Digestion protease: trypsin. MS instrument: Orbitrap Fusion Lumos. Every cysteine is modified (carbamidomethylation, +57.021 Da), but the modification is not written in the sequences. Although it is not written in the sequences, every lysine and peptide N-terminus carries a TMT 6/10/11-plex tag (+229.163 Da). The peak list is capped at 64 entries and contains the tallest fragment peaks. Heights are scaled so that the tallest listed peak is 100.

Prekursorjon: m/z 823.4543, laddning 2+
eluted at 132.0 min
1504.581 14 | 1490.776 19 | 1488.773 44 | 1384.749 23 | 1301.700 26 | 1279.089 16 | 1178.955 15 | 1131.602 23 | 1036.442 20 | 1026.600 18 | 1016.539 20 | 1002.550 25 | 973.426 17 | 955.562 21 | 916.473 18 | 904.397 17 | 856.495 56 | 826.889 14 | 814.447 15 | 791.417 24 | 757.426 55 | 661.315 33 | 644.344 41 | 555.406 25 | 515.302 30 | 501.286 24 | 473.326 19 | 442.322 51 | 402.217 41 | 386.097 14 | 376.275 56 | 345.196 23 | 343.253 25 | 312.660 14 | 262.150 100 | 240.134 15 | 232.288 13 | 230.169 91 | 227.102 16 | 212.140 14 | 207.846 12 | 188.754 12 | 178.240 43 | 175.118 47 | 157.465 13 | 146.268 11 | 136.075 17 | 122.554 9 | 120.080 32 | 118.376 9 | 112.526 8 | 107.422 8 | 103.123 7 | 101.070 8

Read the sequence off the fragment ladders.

The 2+ precursor at m/z 823.4543 corresponds to a neutral mass of 1644.894 Da.

y ladder (C-terminus first), start = water + proton (19.018):
y1 175.118: +156.100 = R
y2 262.150: +87.032 = S
y ion 1002.550: +740.400 = an unresolved gap
y ion 1131.602: +129.052 = E
y ion 1301.700: +170.098 = a gap that could be A + V, or G + L/I
From the last y ion to the intact peptide (MH+): 344.20 = D with the terminal +229.16

b series, N-terminal residue first, counted from a proton (1.007):
b1 345.196: +344.189 = D with the terminal +229.16
b2 402.217: +57.021 = G
b3 515.302: +113.085 = L/I
b4 644.344: +129.042 = E
b5 757.426: +113.082 = L/I
b6 856.495: +99.069 = V
b7 955.562: +99.067 = V
b8 1026.600: +71.038 = A
b ion 1384.749: +358.149 = an unresolved gap
Last b ion to MH+ minus water: 243.14 = a gap that could be R + S

Result: DGLELVVA[358.149]SR, incomplete where a mass is shown. L stands for leucine or isoleucine, which have the same mass.

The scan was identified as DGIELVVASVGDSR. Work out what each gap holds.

SVGD accounts for the 358.149 gap (calc. 358.149).
Total: 1644.889 Da calculated, 1644.894 Da from the precursor.

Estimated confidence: high, 99%
Fragment matches:
175.118 → y1
230.169 → whole tag
262.150 → y2
345.196 → b1
402.217 → b2
515.302 → b3
644.344 → b4
757.426 → b5
814.447 → precursor-H2O 2+
856.495 → b6
955.562 → b7
1002.550 → y10
1026.600 → b8
1131.602 → y11
1301.700 → y13
1384.749 → b12